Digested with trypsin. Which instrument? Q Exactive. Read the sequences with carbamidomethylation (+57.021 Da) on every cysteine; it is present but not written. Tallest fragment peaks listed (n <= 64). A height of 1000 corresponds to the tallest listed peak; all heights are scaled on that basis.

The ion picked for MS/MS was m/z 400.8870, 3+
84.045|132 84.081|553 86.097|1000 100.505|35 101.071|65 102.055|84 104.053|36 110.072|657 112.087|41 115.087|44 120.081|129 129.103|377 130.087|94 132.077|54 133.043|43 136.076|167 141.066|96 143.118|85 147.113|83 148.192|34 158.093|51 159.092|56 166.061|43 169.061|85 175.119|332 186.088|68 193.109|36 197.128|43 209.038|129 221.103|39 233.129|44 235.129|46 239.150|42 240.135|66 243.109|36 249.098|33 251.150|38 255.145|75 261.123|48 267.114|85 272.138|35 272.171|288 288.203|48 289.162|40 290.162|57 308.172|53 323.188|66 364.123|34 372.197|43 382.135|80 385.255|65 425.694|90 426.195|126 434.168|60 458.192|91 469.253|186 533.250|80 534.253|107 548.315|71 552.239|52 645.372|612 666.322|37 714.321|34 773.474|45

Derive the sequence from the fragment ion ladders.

From precursor m/z 400.8870 and charge 3+, the neutral mass comes to 1199.639 Da.

y series, C-terminal end first, starting from the mass of water plus a proton (19.018):
y1 175.119: +156.101 = R
y2 272.171: +97.052 = P
y3 385.255: +113.084 = L/I
y4 548.315: +163.060 = Y
y5 645.372: +97.057 = P
y6 773.474: +128.102 = K
Step from the final y ion to the whole peptide (MH+): 427.17 = residues left unassigned

These steps get as far as <gap 427.17>KPYLPR, leaving the gaps open. L stands for leucine or isoleucine, which have the same mass.

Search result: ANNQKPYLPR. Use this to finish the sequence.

The gap of 427.17 is ANNQ, calculated 427.182.
Whole peptide: calculated 1199.641 Da, measured 1199.639.

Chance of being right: 99%
Interpreted peaks: 175.119 [y1] | 272.171 [y2] | 385.255 [y3] | 548.315 [y4] | 645.372 [y5] | 323.188 [y5^2+] | 773.474 [y6] | 186.088 [b2] | 255.145 [y2-NH3] | 169.061 [b2-NH3] | 158.093 [a2] | 272.138 [a3] | 84.045 [immonium Q-NH3] | 84.081 [immonium K-NH3] | 86.097 [immonium L/I] | 101.071 [immonium Q] | 112.087 [immonium R-NH3] | 136.076 [immonium Y]